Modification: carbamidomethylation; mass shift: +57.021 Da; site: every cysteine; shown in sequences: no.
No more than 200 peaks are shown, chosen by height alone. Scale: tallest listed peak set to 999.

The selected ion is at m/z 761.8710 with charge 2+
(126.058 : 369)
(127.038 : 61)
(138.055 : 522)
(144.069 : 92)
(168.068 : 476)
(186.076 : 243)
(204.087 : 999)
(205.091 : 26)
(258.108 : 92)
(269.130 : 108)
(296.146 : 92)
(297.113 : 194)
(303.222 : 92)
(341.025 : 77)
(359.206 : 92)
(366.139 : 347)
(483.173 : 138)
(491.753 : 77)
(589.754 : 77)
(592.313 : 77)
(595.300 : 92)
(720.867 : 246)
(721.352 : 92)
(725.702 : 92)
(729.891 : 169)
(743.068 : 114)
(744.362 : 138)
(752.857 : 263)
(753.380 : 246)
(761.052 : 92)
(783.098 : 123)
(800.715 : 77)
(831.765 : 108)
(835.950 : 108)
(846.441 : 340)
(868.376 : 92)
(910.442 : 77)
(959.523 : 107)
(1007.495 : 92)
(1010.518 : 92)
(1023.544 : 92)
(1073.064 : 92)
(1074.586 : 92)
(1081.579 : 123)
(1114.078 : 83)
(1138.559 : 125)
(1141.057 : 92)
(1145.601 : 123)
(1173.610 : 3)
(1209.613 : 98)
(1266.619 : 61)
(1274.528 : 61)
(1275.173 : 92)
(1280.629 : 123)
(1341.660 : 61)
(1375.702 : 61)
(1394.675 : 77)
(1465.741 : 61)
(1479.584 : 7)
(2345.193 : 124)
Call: QNAADIM[Oxidation]EAM[Oxidation]LKR (strong, 90%)
Formula: C61H107N19O22S2 | Monoisotopic mass: 1521.7279 Da | Matched intensity: 14% | Bonds covered: 6 of 12 | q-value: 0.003 | Organism: Sus scrofa | Stretches of unproven order: M7-R13
Peak annotations: 910.442 (y7), 1023.544 (y8), 1138.559 (y9), 1209.613 (y10), 1280.629 (y11), 1394.675 (y12), 1145.601 (y10-CH4SO), 297.113 (b3-NH3), 752.857 (precursor-H2O(2+))

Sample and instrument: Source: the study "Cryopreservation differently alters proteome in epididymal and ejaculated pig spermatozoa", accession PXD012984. Source species: Sus scrofa domesticus. Conditions of this sample: material: spermatozoa. Protein cleavage by trypsin. MS used: TripleTOF 5600.